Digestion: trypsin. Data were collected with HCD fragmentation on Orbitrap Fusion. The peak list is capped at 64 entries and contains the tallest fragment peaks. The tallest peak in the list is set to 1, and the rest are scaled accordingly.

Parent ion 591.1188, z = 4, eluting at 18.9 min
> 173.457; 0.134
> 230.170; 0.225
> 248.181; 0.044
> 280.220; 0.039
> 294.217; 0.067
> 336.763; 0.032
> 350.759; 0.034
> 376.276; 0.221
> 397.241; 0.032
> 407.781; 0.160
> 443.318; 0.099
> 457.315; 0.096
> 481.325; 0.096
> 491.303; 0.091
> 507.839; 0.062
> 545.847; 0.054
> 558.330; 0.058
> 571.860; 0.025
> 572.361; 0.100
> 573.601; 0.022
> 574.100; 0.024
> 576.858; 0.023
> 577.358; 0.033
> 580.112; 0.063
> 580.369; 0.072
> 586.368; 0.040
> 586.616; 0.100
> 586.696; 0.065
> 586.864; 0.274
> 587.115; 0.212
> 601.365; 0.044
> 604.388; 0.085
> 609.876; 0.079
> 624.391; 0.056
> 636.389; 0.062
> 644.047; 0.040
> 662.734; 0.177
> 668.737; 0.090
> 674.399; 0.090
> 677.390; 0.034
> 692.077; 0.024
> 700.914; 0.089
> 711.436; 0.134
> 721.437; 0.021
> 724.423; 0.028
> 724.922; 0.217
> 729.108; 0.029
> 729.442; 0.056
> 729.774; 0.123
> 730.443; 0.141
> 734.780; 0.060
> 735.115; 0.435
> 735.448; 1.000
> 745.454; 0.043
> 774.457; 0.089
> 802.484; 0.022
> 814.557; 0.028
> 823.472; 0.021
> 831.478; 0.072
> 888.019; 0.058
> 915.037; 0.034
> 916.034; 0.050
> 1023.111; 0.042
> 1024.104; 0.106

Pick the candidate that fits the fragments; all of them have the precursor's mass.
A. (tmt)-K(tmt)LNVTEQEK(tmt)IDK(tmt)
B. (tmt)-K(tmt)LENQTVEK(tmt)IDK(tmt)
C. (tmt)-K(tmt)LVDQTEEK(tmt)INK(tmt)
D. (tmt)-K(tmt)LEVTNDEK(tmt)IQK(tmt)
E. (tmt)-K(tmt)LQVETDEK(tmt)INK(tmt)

Selected: A, (tmt)-K(tmt)LNVTEQEK(tmt)IDK(tmt). The number of matched b and y ions is 23 for A, 15 for B, 9 for C, 8 for D and 6 for E.

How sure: 0.99
Peak labels:
m/z 586.864: prec-NH3⁴⁺
m/z 230.170: intact tag
m/z 376.276: y1
m/z 724.922: y8²⁺
m/z 587.115: prec-NH3⁴⁺ isotope
m/z 662.734: b11³⁺
m/z 407.781: b3²⁺
m/z 586.616: prec-H2O⁴⁺
m/z 572.361: b6²⁺
m/z 481.325: y4²⁺
m/z 457.315: b4²⁺
m/z 491.303: y2
m/z 674.399: y7²⁺
m/z 700.914: b8²⁺
m/z 774.457: y9²⁺
m/z 604.388: y3
m/z 609.876: y6²⁺
m/z 831.478: y10²⁺
m/z 294.217: b1²⁺
m/z 586.696: b9³⁺
m/z 507.839: b5²⁺
m/z 636.389: b7²⁺
m/z 888.019: y11²⁺
m/z 624.391: b10³⁺
m/z 545.847: y5²⁺
m/z 601.365: y6-NH3²⁺
m/z 350.759: b2²⁺
m/z 814.557: b3